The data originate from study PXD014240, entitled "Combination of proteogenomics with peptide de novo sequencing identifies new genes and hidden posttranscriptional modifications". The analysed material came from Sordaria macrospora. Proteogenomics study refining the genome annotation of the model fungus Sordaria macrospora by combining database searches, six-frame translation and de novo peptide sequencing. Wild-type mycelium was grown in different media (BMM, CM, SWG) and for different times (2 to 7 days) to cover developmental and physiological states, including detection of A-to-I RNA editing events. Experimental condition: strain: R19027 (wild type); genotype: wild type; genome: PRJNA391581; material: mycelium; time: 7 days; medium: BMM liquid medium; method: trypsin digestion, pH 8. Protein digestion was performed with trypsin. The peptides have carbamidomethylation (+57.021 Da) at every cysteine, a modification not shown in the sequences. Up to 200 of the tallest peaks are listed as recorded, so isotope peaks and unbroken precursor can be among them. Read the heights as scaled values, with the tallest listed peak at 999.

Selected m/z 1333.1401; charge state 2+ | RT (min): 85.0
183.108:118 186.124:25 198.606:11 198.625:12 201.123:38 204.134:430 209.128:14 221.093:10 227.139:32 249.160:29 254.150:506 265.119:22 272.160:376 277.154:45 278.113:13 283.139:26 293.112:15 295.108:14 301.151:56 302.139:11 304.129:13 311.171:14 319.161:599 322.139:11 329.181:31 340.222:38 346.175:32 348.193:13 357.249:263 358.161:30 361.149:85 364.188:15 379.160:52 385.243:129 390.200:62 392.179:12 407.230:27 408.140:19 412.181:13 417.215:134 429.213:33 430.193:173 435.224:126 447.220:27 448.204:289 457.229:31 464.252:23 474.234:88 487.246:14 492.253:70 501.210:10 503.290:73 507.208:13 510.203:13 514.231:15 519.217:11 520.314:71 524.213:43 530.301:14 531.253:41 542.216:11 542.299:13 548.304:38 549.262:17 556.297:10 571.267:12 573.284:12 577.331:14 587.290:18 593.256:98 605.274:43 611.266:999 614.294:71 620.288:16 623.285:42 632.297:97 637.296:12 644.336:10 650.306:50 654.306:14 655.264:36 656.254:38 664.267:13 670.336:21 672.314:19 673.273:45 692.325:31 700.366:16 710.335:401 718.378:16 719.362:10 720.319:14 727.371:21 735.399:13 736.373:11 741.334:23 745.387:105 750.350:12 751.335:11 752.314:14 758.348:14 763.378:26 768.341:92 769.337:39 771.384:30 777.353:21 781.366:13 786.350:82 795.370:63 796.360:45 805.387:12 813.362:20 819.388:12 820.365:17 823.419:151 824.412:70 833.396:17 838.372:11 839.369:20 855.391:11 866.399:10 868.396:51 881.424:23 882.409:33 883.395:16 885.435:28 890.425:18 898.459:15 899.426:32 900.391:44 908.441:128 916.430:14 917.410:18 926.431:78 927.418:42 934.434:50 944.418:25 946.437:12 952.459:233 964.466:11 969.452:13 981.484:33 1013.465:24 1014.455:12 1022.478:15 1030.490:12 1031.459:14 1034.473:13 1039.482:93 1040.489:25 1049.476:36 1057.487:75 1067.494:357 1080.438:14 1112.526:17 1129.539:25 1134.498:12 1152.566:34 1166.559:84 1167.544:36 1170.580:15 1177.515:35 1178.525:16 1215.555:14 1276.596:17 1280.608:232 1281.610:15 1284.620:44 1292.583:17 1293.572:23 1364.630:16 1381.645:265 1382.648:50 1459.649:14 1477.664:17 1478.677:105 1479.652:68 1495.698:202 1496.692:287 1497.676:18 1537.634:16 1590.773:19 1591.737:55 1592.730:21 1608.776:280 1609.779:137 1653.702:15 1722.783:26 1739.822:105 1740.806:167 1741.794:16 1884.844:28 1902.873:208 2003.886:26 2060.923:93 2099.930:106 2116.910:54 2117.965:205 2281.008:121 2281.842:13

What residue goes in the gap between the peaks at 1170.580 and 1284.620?
Gap of 114.040 observed, consistent with residue mass 114.043 for asparagine (N).

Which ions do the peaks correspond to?
y2-H2O at 186.124, b2 at 201.123, y2 at 204.134, internal YG at 221.093, internal IY-CO at 249.160, b3-H2O at 254.150, internal TY at 265.119, b3 at 272.160, internal IY at 277.154, internal YGG at 278.113, internal YE at 293.112, internal YM at 295.108, y3-H2O at 301.151, y3-NH3 at 302.139, internal GTY-H2O at 304.129, internal LNT-H2O at 311.171, y3 at 319.161, internal GTY at 322.139, internal LNT at 329.181, internal AIY at 348.193, a4 at 357.249, internal DEL at 358.161, internal YGGT at 379.160, b4 at 385.243, internal VYE at 392.179, internal YEN(+0.98) at 408.140, y4-H2O at 430.193, internal SAIY at 435.224, y4 at 448.204, internal VDEL at 457.229, internal VYEN(+0.98) at 507.208, a5 at 520.314, b5-H2O at 530.301, b5 at 548.304, y5-H2O at 593.256, y5 at 611.266, b7-H2O at 644.336, y6-H2O at 692.325, y6 at 710.335, b8-H2O at 745.387, y7 at 823.419, b9-H2O at 908.441, y8 at 952.459, y18-NH3++ at 1022.478, b10-H2O at 1039.482, b10-H2O M+1 at 1040.489, y9-H2O at 1049.476, b10 at 1057.487, y9 at 1067.494, b11-H2O at 1152.566, y10 at 1166.559, b11 at 1170.580, y23++ at 1276.596, y11 at 1280.608, y11 M+1 at 1281.610, b12 at 1284.620, y12-NH3 at 1364.630, y12 at 1381.645, y12 M+1 at 1382.648, y13-H2O at 1477.664, y13-NH3 at 1478.677, y13 at 1495.698, y13 M+1 at 1496.692, y14-H2O at 1590.773, y14-NH3 at 1591.737, y14-NH3 M+1 at 1592.730, y14 at 1608.776, y14 M+1 at 1609.779, y15-NH3 at 1722.783, y15 at 1739.822, y16-H2O at 1884.844, y16 at 1902.873, y18 at 2060.923, y19-H2O at 2099.930, y19 at 2117.965, y20 at 2281.008

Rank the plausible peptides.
{"LSAIYGGTYMLNTNVDELVYEN(+0.98)GK": "very high, 99%"}